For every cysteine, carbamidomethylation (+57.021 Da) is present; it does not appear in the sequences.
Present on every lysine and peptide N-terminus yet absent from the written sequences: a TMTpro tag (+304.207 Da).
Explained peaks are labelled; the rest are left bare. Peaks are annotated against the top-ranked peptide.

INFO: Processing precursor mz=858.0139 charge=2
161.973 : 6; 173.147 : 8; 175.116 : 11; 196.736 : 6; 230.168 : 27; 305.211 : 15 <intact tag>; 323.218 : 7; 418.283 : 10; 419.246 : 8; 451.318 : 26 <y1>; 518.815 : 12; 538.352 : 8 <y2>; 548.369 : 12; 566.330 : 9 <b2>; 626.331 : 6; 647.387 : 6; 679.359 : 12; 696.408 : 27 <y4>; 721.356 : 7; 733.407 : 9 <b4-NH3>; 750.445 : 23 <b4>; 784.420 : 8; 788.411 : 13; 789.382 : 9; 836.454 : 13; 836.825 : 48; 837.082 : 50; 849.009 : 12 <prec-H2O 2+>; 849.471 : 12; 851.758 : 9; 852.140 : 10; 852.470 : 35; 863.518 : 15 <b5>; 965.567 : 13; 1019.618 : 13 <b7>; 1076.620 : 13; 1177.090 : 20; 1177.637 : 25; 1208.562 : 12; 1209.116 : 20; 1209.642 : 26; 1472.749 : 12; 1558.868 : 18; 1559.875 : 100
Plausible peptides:
#1 NFALLGVGTSK [secure, 99%]
PTMs: only the fixed ones
Molecular formula: C66[13C]14H133N15[15N]4O21
Calculated mass: 1714.0275 Da
Precursor mass error: -8.3 ppm
Share of listed intensity explained: 21%
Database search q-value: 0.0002
Measured neutral mass: 1714.013 Da

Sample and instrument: Species listed for the study: Homo sapiens and Bos taurus. Digestion protease: trypsin. How were the spectra acquired? On Orbitrap Ascend, using HCD.